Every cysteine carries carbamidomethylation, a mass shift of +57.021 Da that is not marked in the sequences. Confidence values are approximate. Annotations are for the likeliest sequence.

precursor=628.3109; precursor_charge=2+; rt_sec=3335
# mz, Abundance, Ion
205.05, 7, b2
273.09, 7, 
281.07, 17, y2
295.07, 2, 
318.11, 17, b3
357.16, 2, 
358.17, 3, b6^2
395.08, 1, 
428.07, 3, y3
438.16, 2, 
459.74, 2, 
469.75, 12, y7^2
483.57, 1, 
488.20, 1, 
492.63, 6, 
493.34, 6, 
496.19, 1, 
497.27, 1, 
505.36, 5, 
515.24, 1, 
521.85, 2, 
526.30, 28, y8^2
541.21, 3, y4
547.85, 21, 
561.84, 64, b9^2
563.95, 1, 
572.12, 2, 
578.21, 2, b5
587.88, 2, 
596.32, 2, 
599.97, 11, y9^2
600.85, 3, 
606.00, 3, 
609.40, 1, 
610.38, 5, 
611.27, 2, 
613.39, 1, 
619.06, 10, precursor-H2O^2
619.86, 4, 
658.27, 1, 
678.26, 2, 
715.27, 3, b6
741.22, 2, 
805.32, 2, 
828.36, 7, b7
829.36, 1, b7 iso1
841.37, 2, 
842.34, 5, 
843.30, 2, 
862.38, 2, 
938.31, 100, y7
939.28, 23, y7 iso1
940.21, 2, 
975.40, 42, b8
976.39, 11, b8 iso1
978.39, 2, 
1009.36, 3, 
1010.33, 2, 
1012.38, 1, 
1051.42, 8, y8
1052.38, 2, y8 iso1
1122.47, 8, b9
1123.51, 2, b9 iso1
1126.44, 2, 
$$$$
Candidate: GFLPYHIFFD (prob. 99%)
Mass error: -0.1 ppm
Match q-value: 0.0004
Observed mass: 1254.607 Da
Residues the ladder does not order: P4-Y5

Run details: The sample: run type: standard; material: synthetic tryptic peptide pool. Spectra were recorded on Orbitrap Fusion ETD using CID fragmentation. Fragment masses are of low resolution, good to about 0.5 m/z. The sample consists of synthetic peptides.